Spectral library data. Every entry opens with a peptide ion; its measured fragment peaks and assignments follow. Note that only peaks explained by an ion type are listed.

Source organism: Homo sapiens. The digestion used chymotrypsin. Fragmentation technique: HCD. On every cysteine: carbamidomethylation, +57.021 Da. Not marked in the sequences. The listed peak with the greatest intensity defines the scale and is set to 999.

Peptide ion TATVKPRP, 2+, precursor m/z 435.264
(116.071 26) [y1];
(145.098 729) [a2];
(155.082 27) [b2-H2O];
(173.093 583) [b2];
(173.129 225) [internal TV-CO];
(183.113 32) [internal TV-H2O];
(201.124 100) [internal TV];
(228.171 44) [internal VK];
(240.651 32) [y4-NH3++];
(249.164 73) [y4++];
(254.162 78) [y2-H2O];
(256.130 229) [b3-H2O];
(272.172 82) [y2];
(274.140 208) [b3];
(298.698 68) [y5++];
(340.217 173) [y6-H2O++];
(349.223 650) [y6++];
(352.199 70) [y3-NH3];
(355.199 99) [b4-H2O];
(369.226 787) [y3];
(375.736 159) [y7-H2O++];
(377.733 79) [b7++];
(382.257 28) [internal KPR];
(384.741 339) [y7++];
(426.260 375) [parent-H2O++];
(480.294 34) [y4-NH3];
(497.321 852) [y4];
(596.389 601) [y5];
(679.426 33) [y6-H2O];
(680.411 40) [y6-NH3];
(697.437 999) [y6];
(768.474 88) [y7]
How sure: 0.99

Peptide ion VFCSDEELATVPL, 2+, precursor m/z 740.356
(132.102 16) [y1];
(133.043 15) [imm C(cam)];
(169.134 12) [internal VP-CO];
(173.129 18) [internal TV-CO];
(197.129 14) [internal VP];
(201.124 26) [internal TV];
(211.144 14) [y2-H2O];
(215.139 16) [internal EL-CO];
(219.150 27) [a2];
(229.155 999) [y2];
(243.134 15) [internal EL];
(247.145 21) [b2];
(308.107 11) [internal FC];
(328.224 18) [y3];
(363.097 13) [internal CSD];
(407.175 17) [b3];
(492.140 18) [internal CSDE];
(510.166 15) [internal FCSD];
(609.235 21) [b5];
(720.262 11) [b6-H2O];
(738.277 22) [b6];
(849.310 14) [b7-H2O];
(867.320 114) [b7];
(962.396 17) [b8-H2O];
(980.404 78) [b8];
(1033.430 11) [b9-H2O];
(1051.440 32) [b9];
(1134.477 89) [b10-H2O]
How sure: 0.99

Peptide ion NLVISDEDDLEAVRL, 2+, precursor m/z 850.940
(183.113 34) [internal IS-H2O];
(185.165 66) [internal LV-CO];
(200.140 387) [a2];
(201.124 17) [internal IS];
(211.108 11) [b2-NH3];
(213.160 46) [internal LV];
(228.135 512) [b2];
(282.182 14) [internal VIS-H2O];
(288.204 121) [y2];
(299.209 86) [a3];
(300.193 12) [internal VIS];
(309.193 36) [b3-H2O];
(310.177 46) [b3-NH3];
(327.204 749) [b3];
(387.273 35) [y3];
(440.289 59) [b4];
(458.310 105) [y4];
(527.321 15) [b5];
(587.353 65) [y5];
(700.438 114) [y6];
(728.373 11) [y13-H2O++];
(815.465 99) [y7];
(930.492 113) [y8];
(1001.446 10) [b9];
(1041.524 19) [y9-H2O];
(1059.535 165) [y9];
(1174.562 232) [y10];
(1243.583 62) [b11];
(1261.595 999) [y11];
(1356.669 42) [y12-H2O];
(1374.680 974) [y12];
(1473.748 274) [y13]
How sure: 0.99

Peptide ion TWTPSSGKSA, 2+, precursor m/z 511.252
(159.077 39) [y2-H2O];
(159.092 43) [imm W];
(171.113 36) [internal TP-CO];
(177.088 81) [y2];
(181.098 22) [internal TP-H2O];
(185.093 22) [internal PS];
(186.124 84) [internal GK];
(199.108 48) [internal TP];
(216.114 19) [y5-H2O++];
(254.114 33) [internal PSS-H2O];
(255.146 17) [internal SGK-H2O];
(260.125 78) [y6-NH3++];
(260.140 850) [a2];
(268.130 16) [internal TPS-H2O];
(270.125 32) [b2-H2O];
(272.125 176) [internal PSS];
(273.157 81) [internal SGK];
(286.141 14) [internal TPS];
(288.135 949) [b2];
(305.183 63) [y3];
(308.160 16) [y7-H2O++];
(317.165 201) [y7++];
(329.147 49) [internal PSSG];
(358.684 321) [y8-H2O++];
(362.205 75) [y4];
(367.689 83) [y8++];
(373.173 22) [internal TPSS];
(389.184 158) [b3];
(431.227 15) [y5-H2O];
(449.237 134) [y5];
(451.724 30) [y9-H2O++];
(457.242 284) [internal PSSGK];
(502.248 65) [parent-H2O++];
(518.259 32) [y6-H2O];
(536.270 164) [y6];
(544.275 76) [internal PSSGKS];
(615.312 61) [y7-H2O];
(633.323 999) [y7];
(716.360 97) [y8-H2O];
(734.371 638) [y8];
(827.403 10) [b8-H2O]
How sure: 0.99